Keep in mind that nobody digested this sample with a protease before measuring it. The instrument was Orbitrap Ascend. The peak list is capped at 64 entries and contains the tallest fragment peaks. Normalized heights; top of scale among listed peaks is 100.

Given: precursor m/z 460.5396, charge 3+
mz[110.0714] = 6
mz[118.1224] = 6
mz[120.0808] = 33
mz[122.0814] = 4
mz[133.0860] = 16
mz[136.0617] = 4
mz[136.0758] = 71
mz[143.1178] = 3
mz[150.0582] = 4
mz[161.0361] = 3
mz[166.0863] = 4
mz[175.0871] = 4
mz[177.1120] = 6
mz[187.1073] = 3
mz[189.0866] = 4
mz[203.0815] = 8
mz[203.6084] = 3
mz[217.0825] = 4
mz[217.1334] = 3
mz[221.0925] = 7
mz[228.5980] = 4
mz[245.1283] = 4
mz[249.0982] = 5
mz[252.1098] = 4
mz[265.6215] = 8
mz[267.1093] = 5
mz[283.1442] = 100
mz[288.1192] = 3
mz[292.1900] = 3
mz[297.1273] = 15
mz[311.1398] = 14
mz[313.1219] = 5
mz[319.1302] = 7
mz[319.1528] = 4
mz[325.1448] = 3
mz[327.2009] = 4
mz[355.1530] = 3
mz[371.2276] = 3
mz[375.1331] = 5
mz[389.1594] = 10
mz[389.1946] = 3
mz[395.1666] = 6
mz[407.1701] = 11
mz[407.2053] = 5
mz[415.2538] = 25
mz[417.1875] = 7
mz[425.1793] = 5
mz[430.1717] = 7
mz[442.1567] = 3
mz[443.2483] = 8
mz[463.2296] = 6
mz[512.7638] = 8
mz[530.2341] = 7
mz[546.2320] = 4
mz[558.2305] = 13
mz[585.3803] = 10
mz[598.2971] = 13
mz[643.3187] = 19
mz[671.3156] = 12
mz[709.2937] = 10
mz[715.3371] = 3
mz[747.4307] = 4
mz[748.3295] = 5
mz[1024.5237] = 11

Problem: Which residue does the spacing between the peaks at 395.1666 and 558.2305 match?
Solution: The step is 163.0639; tyrosine (Y) has residue mass 163.0633 and matches it.

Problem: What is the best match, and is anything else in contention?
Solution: {"AEHGYLYEHNF": "99%"}

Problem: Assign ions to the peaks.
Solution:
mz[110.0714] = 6 [Imm-H]
mz[118.1224] = 6 [unknown]
mz[120.0808] = 33 [Imm-F]
mz[122.0814] = 4 [unknown]
mz[133.0860] = 16 [unknown]
mz[136.0617] = 4 [unknown]
mz[136.0758] = 71 [Imm-Y]
mz[143.1178] = 3 [unknown]
mz[150.0582] = 4 [unknown]
mz[161.0361] = 3 [unknown]
mz[166.0863] = 4 [y(1)]
mz[175.0871] = 4 [unknown]
mz[177.1120] = 6 [unknown]
mz[187.1073] = 3 [unknown]
mz[189.0866] = 4 [unknown]
mz[203.0815] = 8 [unknown]
mz[203.6084] = 3 [unknown]
mz[217.0825] = 4 [unknown]
mz[217.1334] = 3 [unknown]
mz[221.0925] = 7 [unknown]
mz[228.5980] = 4 [unknown]
mz[245.1283] = 4 [unknown]
mz[249.0982] = 5 [unknown]
mz[252.1098] = 4 [unknown]
mz[265.6215] = 8 [unknown]
mz[267.1093] = 5 [unknown]
mz[283.1442] = 100 [unknown]
mz[288.1192] = 3 [unknown]
mz[292.1900] = 3 [unknown]
mz[297.1273] = 15 [unknown]
mz[311.1398] = 14 [unknown]
mz[313.1219] = 5 [unknown]
mz[319.1302] = 7 [unknown]
mz[319.1528] = 4 [unknown]
mz[325.1448] = 3 [unknown]
mz[327.2009] = 4 [unknown]
mz[355.1530] = 3 [y(5)^2]
mz[371.2276] = 3 [unknown]
mz[375.1331] = 5 [unknown]
mz[389.1594] = 10 [unknown]
mz[389.1946] = 3 [unknown]
mz[395.1666] = 6 [b(4)]
mz[407.1701] = 11 [unknown]
mz[407.2053] = 5 [unknown]
mz[415.2538] = 25 [unknown]
mz[417.1875] = 7 [y(3)]
mz[425.1793] = 5 [unknown]
mz[430.1717] = 7 [internal-YEH]
mz[442.1567] = 3 [unknown]
mz[443.2483] = 8 [unknown]
mz[463.2296] = 6 [unknown]
mz[512.7638] = 8 [unknown]
mz[530.2341] = 7 [a(5)]
mz[546.2320] = 4 [y(4)]
mz[558.2305] = 13 [b(5)]
mz[585.3803] = 10 [unknown]
mz[598.2971] = 13 [unknown]
mz[643.3187] = 19 [a(6)]
mz[671.3156] = 12 [b(6)]
mz[709.2937] = 10 [y(5)]
mz[715.3371] = 3 [unknown]
mz[747.4307] = 4 [unknown]
mz[748.3295] = 5 [unknown]
mz[1024.5237] = 11 [unknown]

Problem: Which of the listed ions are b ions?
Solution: b4, b5 and b6.